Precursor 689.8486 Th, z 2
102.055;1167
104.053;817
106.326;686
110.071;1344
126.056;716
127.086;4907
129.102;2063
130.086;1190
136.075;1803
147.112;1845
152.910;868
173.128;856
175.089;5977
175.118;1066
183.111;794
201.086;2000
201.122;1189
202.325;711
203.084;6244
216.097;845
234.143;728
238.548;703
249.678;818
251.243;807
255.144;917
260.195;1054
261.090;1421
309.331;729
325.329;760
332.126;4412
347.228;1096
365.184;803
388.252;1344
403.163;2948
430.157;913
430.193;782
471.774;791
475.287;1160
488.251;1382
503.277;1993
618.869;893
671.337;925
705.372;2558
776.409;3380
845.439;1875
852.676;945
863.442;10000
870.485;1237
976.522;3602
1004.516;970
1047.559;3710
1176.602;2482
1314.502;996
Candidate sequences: unknown
Precursor neutral mass: 1377.683 Da

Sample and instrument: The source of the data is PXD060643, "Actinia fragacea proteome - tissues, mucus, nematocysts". Source organism: Actinia fragacea. The proteins underwent trypsin digestion. MS instrument: Q Exactive HF.